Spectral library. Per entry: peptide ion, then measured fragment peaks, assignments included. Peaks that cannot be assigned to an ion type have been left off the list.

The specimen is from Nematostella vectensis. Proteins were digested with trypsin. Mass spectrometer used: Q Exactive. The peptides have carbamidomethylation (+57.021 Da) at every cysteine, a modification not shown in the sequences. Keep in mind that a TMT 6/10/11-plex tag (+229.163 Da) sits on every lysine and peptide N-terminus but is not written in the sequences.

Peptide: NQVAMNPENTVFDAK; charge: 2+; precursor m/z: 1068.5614
227.102(26) <int. PE>
230.169(593) <tag ion>
316.217(54) <a1>
341.144(53) <int. NPE>
344.212(284) <b1>
376.274(312) <y1>
442.192(30) <int. PENT>
444.276(151) <a2>
447.311(1000) <y2>
472.270(594) <b2>
543.343(191) <a3>
554.312(22) <b3-NH3>
562.337(204) <y3>
571.338(500) <b3>
614.378(44) <a4>
625.349(30) <b4-NH3>
642.375(569) <b4>
709.406(278) <y4>
745.419(69) <a5>
756.388(27) <b5-NH3>
773.414(354) <b5>
808.474(109) <y5>
859.462(93) <a6>
870.431(50) <b6-NH3>
887.457(605) <b6>
909.520(94) <y6>
1023.563(97) <y7>
1059.553(69) <p-H2O++>
1096.525(26) <b8-NH3>
1113.553(59) <b8>
1152.609(32) <y8>
1227.593(50) <b9>
1231.649(40) <y9-H2O>
1232.631(21) <y9-NH3>
1249.658(385) <y9>
1310.632(32) <b10-H2O>
1328.644(44) <b10>
1346.678(29) <y10-NH3>
1363.701(113) <y10>
1427.709(28) <b11>
1494.741(76) <y11>
1565.778(106) <y12>
1574.781(22) <b12>
1664.843(31) <y13>
1672.774(28) <b13-NH3>
1689.805(78) <b13>
Posterior probability: 99%

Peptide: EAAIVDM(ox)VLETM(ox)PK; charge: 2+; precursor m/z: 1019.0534
230.169(531) <tag ion>
331.216(133) <a1>
359.211(326) <b1>
376.274(126) <y1>
402.253(69) <a2>
430.248(299) <b2>
473.291(68) <a3>
473.326(1000) <y2>
501.285(670) <b3>
556.363(213) <y3-CH4SO>
586.373(114) <a4>
614.368(671) <b4>
620.361(80) <y3>
657.410(209) <y4-CH4SO>
685.441(69) <a5>
713.436(307) <b5>
721.408(96) <y4>
786.452(133) <y5-CH4SO>
800.469(68) <a6>
828.462(561) <b6>
850.451(63) <y5>
899.536(171) <y6-CH4SO>
911.499(160) <b7-CH4SO>
963.533(52) <y6>
975.497(96) <b7>
998.604(75) <y7-CH4SO>
1010.567(201) <b8-CH4SO>
1074.566(102) <b8>
1123.651(137) <b9-CH4SO>
1145.639(96) <y8-CH4SO>
1187.651(82) <b9>
1252.692(122) <b10-CH4SO>
1260.667(64) <y9-CH4SO>
1316.689(51) <b10>
1353.739(62) <b11-CH4SO>
1359.734(73) <y10-CH4SO>
1417.736(34) <b11>
1472.812(30) <y11-CH4SO>
Posterior probability: 99%